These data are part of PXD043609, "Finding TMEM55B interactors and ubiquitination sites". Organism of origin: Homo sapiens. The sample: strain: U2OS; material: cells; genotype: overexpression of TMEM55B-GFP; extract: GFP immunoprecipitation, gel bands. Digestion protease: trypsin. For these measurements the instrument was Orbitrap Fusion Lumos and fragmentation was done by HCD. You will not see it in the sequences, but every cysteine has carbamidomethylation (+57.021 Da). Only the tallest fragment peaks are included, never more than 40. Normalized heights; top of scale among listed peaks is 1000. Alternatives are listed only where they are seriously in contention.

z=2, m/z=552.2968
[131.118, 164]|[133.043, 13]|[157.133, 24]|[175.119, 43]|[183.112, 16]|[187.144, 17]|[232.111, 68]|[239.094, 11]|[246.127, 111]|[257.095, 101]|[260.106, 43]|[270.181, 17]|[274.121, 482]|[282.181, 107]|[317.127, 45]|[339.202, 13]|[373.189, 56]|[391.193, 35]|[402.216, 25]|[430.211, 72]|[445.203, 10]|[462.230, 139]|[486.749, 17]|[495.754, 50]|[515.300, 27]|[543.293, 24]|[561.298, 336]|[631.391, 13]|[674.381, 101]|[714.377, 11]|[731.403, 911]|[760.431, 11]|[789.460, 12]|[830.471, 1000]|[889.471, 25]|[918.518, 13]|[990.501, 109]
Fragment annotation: 175.119: y1 +R; 391.193: y3 +SE; 462.230: y4 +A; 561.298: y5 +V; 674.381: y6 +I; 731.403: y7 +G; 830.471: y8 +V; 990.501: y9 +C; 495.754: y9^2+; 274.121: b2 +LC; 373.189: b3 +V; 430.211: b4 +G; 543.293: b5 +I; 445.203: y4-NH3; 714.377: y7-NH3; 486.749: y9-H2O^2+; 246.127: a2; 402.216: a4; 515.300: a5; 232.111: int CV-CO; 260.106: int CV; 270.181: int VGI; 317.127: int CVG; 133.043: C(cam) immonium
Likeliest peptide: LCVGIVASER
Estimated confidence: 0.99
Modified residues: only the fixed ones | Molecular formula: C46H82N14O15S | Monoisotopic mass: 1102.5805 Da | Explained intensity: 88% | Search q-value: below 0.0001 | Precursor neutral mass: 1102.579 Da | Order taken from the database: S8-E9